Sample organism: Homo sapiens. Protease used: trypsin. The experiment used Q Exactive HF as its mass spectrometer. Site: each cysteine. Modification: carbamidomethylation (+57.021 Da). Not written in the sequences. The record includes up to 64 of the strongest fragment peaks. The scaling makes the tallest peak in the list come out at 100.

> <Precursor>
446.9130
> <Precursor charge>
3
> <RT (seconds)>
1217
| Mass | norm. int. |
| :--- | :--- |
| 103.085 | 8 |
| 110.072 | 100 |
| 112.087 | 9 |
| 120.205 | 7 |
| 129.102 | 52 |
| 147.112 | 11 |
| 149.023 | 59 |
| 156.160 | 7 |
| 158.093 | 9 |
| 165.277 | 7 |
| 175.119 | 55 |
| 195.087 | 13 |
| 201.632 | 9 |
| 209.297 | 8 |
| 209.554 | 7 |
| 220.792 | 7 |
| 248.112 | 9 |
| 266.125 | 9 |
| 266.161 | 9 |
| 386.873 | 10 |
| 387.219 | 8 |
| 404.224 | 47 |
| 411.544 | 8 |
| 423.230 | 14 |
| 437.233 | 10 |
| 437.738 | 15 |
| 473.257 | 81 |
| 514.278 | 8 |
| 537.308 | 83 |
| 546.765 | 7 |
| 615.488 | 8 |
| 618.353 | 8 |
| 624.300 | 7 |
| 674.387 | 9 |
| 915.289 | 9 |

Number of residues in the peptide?
Peptide length = 12 residues.

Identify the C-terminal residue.
It is arginine (R).

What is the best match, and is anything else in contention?
AGHKATLEEARR
Probability: 99%

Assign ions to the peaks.
immonium H = 110.072, immonium R-NH3 = 112.087, y(1)-NH3 = 158.093, y(1) = 175.119, int. GH = 195.087, y(3)++ = 201.632, b(3)-H2O = 248.112, b(3) = 266.125, int. HK = 266.161, y(6)++ = 387.219, y(10)+++ = 404.224, y(11)+++ = 423.230, y(7)++ = 437.738, y(8)++ = 473.257, y(4)-NH3 = 514.278, y(9)++ = 537.308